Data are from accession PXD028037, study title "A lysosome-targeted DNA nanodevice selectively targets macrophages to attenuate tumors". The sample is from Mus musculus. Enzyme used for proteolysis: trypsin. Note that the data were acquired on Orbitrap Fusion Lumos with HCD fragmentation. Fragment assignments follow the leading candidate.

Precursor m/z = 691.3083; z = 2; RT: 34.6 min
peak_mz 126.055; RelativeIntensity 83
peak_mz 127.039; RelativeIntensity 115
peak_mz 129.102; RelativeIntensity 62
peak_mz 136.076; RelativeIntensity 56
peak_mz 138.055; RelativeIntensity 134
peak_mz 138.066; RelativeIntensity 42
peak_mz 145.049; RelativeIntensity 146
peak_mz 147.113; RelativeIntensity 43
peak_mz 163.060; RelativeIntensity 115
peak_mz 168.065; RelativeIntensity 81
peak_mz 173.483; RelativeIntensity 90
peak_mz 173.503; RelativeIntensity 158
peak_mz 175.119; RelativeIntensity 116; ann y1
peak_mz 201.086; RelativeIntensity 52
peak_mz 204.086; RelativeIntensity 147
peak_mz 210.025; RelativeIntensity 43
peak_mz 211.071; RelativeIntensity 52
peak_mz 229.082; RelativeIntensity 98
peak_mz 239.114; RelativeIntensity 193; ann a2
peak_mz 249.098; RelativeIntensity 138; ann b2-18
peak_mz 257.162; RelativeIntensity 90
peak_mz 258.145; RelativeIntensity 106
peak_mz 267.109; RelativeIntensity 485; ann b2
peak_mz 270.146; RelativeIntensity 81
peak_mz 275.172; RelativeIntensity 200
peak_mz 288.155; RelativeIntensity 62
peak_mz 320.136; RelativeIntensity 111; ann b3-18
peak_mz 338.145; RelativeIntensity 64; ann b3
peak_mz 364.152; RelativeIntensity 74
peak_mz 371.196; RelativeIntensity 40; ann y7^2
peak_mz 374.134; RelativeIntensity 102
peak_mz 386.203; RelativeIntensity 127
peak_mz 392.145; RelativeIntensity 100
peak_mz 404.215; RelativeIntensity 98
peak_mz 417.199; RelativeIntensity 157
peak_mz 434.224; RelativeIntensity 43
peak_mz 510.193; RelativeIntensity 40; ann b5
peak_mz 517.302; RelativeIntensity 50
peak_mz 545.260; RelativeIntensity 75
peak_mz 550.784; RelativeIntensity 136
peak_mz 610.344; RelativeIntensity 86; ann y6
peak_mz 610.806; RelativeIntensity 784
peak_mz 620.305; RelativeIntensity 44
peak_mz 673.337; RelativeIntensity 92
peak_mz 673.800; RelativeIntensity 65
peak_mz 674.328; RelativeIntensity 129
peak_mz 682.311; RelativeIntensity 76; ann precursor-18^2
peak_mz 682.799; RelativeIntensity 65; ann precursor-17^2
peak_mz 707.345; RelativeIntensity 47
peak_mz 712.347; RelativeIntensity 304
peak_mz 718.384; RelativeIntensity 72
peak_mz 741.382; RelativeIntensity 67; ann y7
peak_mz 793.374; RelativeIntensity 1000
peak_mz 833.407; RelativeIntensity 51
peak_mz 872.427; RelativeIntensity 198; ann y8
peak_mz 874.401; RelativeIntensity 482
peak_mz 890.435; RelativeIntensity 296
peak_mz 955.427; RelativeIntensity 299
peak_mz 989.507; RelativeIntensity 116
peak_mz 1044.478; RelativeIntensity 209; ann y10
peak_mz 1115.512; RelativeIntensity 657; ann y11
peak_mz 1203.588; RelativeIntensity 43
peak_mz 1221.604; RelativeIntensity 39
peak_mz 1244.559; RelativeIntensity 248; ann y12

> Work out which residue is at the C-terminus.
Arginine, symbol R.

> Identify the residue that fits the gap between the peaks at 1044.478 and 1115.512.
The separation is 71.034, consistent with alanine (A) at residue mass 71.037.

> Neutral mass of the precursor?
With 1.00728 as the proton mass, (m/z − 1.00728) × 2 = 1380.602 Da.

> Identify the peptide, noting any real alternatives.
HEAGDMMGGHAIR
Confidence in the match: 0.99

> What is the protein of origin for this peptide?
Cathepsin B (Ctsb, P10605), residues 269 to 281.

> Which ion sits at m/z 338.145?
The ion b3 gives the peak at m/z 338.145; it corresponds to the first 3 residues (HEA), charge 1+.